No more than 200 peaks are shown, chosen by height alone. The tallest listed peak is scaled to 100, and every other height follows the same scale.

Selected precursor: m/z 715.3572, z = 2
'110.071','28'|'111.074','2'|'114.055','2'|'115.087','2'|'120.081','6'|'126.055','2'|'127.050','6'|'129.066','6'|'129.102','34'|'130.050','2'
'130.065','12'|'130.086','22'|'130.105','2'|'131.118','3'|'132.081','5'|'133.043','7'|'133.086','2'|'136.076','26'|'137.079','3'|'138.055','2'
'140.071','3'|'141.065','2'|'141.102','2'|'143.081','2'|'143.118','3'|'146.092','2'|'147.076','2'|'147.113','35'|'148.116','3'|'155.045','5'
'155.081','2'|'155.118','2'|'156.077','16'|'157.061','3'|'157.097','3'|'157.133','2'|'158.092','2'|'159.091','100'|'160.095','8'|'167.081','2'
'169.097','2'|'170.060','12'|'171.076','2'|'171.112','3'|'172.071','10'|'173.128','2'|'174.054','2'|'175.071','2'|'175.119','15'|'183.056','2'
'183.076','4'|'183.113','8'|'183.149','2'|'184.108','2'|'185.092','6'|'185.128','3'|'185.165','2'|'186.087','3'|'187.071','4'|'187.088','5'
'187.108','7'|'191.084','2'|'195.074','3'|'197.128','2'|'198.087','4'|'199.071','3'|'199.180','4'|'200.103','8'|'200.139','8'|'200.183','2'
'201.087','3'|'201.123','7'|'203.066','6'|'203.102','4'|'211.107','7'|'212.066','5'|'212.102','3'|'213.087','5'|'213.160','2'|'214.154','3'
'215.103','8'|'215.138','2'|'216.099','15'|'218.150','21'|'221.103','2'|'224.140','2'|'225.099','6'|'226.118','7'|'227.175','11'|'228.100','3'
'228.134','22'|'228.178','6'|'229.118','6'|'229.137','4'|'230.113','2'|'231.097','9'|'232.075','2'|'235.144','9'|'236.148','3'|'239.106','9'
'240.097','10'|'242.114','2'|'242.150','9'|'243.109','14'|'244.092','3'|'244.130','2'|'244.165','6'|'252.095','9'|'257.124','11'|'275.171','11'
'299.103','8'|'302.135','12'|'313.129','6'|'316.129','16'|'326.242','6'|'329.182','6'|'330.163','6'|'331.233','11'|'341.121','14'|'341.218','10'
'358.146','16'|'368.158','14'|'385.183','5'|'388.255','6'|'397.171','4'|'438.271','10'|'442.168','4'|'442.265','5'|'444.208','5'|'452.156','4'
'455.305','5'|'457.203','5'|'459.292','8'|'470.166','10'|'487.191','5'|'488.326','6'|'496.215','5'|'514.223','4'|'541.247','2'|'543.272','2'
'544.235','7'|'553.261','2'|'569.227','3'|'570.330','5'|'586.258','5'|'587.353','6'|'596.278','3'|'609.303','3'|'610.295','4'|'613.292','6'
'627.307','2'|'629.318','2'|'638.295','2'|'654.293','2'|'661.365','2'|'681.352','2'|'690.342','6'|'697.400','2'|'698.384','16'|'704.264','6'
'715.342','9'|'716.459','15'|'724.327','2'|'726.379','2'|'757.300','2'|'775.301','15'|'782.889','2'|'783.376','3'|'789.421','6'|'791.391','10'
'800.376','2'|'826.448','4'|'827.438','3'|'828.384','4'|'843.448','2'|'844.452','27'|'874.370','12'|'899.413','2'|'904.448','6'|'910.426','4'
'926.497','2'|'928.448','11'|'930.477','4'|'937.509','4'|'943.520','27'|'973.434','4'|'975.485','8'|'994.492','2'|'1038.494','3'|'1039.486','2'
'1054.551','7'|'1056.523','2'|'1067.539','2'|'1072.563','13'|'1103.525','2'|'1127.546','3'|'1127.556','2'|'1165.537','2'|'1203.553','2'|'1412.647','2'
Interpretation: GNWEVEQQQLAK - 99%
Modified residues: none | Precursor mass error: +0.1 ppm | Matched intensity: 32%
Labelled peaks:
m/z 129.102: y1-H2O
m/z 130.086: y1-NH3
m/z 147.113: y1
m/z 148.116: y1 isotope
m/z 155.045: b2-NH3
m/z 159.091: Imm-W
m/z 160.095: Imm-W isotope
m/z 172.071: b2
m/z 200.139: y2-H2O
m/z 201.123: y2-NH3
m/z 218.150: y2
m/z 331.233: y3
m/z 341.121: b3-NH3
m/z 385.183: internal QQQ
m/z 442.265: y4-NH3
m/z 459.292: y4
m/z 470.166: b4-NH3
m/z 487.191: b4
m/z 514.223: internal EQQQ
m/z 586.258: b5
m/z 587.353: y5
m/z 698.384: y6-NH3
m/z 826.448: y7-H2O
m/z 844.452: y7
m/z 926.497: y8-NH3
m/z 943.520: y8
m/z 1054.551: y9-H2O
m/z 1072.563: y9

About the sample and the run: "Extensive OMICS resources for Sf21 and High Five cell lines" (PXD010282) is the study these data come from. Species listed for the study: Spodoptera frugiperda and Trichoplusia ni. Proteins were cut into peptides with trypsin. The peak lists were processed by MaxQuant, which moves fragments of known charge to their 1+ m/z.